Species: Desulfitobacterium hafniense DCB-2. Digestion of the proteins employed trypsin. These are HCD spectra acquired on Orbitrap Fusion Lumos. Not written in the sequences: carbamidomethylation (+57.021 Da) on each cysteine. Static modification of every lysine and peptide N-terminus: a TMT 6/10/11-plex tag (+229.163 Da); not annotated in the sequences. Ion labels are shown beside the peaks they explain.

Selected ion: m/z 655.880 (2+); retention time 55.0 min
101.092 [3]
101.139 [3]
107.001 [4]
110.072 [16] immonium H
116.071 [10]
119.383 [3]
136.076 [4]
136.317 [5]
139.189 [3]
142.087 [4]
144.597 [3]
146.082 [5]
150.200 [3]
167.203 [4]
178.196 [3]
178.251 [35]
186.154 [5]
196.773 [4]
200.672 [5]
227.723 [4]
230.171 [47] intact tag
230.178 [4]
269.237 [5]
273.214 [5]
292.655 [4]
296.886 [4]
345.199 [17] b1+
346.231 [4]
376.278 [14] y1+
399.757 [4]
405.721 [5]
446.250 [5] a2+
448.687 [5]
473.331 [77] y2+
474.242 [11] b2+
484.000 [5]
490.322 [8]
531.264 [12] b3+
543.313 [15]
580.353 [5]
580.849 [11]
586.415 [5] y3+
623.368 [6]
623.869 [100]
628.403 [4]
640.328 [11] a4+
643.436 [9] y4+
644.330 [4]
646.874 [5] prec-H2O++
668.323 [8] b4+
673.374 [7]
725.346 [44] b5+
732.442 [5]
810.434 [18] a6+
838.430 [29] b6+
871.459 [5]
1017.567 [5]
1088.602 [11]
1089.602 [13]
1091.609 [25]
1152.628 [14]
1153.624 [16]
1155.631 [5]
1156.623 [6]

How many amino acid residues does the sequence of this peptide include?
Length: 8 residues.

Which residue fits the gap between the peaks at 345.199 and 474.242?
The residue matching the gap of 129.043 is glutamate (E), residue mass 129.043.

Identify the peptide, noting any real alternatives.
#1 DEGHGIPK (confident)